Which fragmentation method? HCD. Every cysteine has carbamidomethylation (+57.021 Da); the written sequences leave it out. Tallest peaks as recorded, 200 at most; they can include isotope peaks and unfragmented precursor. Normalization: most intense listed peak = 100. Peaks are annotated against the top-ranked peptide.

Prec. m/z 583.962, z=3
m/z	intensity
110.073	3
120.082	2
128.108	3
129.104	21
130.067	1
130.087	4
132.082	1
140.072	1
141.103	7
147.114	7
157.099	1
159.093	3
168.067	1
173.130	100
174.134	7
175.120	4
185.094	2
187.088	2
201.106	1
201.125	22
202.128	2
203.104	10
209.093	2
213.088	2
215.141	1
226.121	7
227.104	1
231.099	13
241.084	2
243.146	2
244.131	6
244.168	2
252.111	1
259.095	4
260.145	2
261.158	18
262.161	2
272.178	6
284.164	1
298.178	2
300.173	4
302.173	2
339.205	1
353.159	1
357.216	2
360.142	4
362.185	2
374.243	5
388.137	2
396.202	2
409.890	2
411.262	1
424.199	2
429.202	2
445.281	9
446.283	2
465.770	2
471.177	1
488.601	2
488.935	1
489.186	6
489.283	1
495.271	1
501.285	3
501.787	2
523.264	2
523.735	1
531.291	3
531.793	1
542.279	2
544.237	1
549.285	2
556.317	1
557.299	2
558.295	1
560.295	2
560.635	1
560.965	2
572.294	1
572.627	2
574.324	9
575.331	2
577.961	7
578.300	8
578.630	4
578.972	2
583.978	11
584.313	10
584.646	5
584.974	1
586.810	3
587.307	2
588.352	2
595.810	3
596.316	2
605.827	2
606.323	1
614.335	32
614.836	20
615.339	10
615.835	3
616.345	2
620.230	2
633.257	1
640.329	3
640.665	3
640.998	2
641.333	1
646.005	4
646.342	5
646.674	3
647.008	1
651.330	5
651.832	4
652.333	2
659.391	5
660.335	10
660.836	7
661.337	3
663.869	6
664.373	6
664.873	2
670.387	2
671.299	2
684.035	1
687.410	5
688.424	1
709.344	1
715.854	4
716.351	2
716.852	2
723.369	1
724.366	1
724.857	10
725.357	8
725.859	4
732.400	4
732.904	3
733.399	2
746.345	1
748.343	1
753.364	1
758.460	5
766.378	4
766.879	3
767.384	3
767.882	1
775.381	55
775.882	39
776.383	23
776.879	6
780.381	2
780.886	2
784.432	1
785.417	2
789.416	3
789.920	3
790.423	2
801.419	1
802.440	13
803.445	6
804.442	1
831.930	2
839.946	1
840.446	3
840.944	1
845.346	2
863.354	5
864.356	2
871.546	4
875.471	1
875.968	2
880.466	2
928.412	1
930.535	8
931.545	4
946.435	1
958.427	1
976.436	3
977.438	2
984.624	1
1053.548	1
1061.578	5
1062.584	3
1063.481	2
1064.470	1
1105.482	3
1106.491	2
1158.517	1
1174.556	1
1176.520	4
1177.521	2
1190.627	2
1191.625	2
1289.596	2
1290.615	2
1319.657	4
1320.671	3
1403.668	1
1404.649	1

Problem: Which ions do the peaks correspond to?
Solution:
ion	m/z
y1	147.114
y2	261.158
y3	374.243
y4	445.281
y5	574.324
y6	687.410
y7	802.440
y8	930.535
y8 2+	465.770
y9	1061.578
y9 2+	531.291
y10	1190.627
y10 2+	595.810
y11	1319.657
y11 2+	660.335
y12 2+	724.857
y13 2+	775.381
y14 2+	831.930
b2	201.125
b3	302.173
y1-H2O	129.104
y1-NH3	130.087
y2-H2O	243.146
y2-NH3	244.131
y3-NH3	357.216
y5-H2O	556.317
y5-NH3	557.299
y6-NH3	670.387
y7-H2O	784.432
y7-NH3	785.417
y10-H2O 2+	586.810
y11-H2O 2+	651.330
y12-H2O 2+	715.854
y13-H2O 2+	766.378
b3-H2O	284.164
b6-H2O	671.299
a2	173.130
precursor-H2O 3+	577.961
int(TE-CO)	203.104
int(TE-H2O)	213.088
int(LT)	215.141
int(TE)	231.099
int(EE-H2O)	241.084
int(EE)	259.095
int(MK)	260.145
int(TEE)	360.142
int(EEE)	388.137
int(DIEA)	429.202
int(TEEE)	489.186
a2 isotope	174.134
b2 isotope	202.128
y2 isotope	262.161
y4 isotope	446.283
y9 2+ isotope	531.793
y5 isotope	575.331
precursor-H2O 3+ isotope	578.300
precursor-H2O 3+ 2nd isotope	578.630
y10-H2O 2+ isotope	587.307
y10 2+ isotope	596.316
y11-H2O 2+ isotope	651.832
y11-H2O 2+ 2nd isotope	652.333
y11 2+ isotope	660.836
y11 2+ 2nd isotope	661.337
y12-H2O 2+ isotope	716.351
y12-H2O 2+ 2nd isotope	716.852
y12 2+ isotope	725.357
y12 2+ 2nd isotope	725.859
y13-H2O 2+ isotope	766.879
y13-H2O 2+ 2nd isotope	767.384
y13-H2O 2+ 3rd isotope	767.882
y13 2+ isotope	775.882
y13 2+ 2nd isotope	776.383
y13 2+ 3rd isotope	776.879
y7 isotope	803.445
y7 2nd isotope	804.442
y8 isotope	931.545
y9 isotope	1062.584
y10 isotope	1191.625
y11 isotope	1320.671

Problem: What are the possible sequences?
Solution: SLTEEEMKDIEALNK
Match probability: 0.99
Other candidates: n/a

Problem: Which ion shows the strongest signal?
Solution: The signal at m/z 173.130 is annotated a2: the first 2 residues (SL), charge 1+, minus CO.

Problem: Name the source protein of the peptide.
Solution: Aldo-keto reductase family 1 member D1 (AKR1D1, P51857), residues 290 to 304.

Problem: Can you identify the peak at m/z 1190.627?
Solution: Ion y10 is the peak at m/z 1190.627: the last 10 residues (EMKDIEALNK), charge 1+.